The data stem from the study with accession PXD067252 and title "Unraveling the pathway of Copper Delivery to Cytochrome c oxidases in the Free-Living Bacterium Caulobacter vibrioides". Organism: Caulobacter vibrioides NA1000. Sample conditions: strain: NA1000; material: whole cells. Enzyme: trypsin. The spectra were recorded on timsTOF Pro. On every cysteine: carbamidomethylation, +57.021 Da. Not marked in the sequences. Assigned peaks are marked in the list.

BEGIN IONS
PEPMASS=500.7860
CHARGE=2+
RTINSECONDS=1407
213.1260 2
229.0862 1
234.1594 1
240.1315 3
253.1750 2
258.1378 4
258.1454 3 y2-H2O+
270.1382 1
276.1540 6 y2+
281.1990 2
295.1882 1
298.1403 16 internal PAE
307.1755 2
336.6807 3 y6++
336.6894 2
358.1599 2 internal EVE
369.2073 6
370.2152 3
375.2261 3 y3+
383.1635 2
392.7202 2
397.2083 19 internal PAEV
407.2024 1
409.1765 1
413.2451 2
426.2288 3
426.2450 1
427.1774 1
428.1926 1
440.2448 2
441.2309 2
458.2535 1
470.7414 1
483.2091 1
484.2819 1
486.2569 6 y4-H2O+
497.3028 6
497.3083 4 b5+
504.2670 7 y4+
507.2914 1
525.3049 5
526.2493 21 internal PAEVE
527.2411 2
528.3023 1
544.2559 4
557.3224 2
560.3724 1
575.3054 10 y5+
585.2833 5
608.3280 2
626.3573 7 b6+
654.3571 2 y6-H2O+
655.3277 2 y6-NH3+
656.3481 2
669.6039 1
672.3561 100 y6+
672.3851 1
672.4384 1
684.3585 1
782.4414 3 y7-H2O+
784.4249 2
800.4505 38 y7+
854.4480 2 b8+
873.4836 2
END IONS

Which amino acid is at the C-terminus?
Lysine, written K.

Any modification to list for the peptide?
No, there is none to report.

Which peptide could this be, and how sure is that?
SLKPAEVEK
Estimated confidence: 0.99
Competing matches: -

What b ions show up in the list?
b5, b6 and b8.